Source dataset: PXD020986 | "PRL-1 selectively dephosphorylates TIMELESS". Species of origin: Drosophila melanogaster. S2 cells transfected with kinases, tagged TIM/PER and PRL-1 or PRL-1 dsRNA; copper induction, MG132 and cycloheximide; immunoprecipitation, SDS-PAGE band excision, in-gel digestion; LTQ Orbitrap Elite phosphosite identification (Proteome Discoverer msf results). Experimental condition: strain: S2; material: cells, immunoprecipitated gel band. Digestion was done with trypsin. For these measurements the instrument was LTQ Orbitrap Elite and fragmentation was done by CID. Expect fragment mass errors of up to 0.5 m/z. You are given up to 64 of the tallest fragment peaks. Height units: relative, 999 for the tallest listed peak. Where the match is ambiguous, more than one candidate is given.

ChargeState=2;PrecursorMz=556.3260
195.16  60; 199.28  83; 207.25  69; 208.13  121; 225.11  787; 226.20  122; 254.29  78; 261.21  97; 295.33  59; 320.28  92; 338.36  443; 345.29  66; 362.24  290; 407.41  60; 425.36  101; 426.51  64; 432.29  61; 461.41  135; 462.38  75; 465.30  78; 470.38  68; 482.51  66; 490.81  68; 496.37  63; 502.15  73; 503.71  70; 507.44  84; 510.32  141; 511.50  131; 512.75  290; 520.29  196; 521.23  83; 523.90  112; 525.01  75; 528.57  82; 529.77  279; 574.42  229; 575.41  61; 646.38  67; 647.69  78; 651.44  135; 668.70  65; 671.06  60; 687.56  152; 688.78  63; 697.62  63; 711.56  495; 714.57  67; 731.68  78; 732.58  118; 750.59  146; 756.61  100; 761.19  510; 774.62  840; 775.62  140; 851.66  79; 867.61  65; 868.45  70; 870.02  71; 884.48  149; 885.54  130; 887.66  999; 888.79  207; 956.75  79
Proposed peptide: SHLSILVTNK
How sure: 99%
Alternative assignments: nothing close
Modifications: none
Formula: C49H86N14O15
Theoretical neutral mass: 1110.6397 Da
Precursor mass error: -2.0 ppm
Bonds covered: 7 of 9
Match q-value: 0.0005
Peak assignments: 887.66 is y8 | 774.62 is y7 | 225.11 is b2 | 338.36 is b3 | 362.24 is y3 | 574.42 is y5 | 888.79 is y8 isotope | 520.29 is b5-H2O | 687.56 is y6 | 750.59 is b7 | 775.62 is y7 isotope | 651.44 is b6 | 461.41 is y4 | 732.58 is b7-H2O | 425.36 is b4 | 756.61 is y7-H2O | 261.21 is y2 | 320.28 is b3-H2O | 521.23 is b5-H2O isotope | 851.66 is b8 | 207.25 is b2-H2O | 345.29 is y3-NH3 | 575.41 is y5 isotope | 407.41 is b4-H2O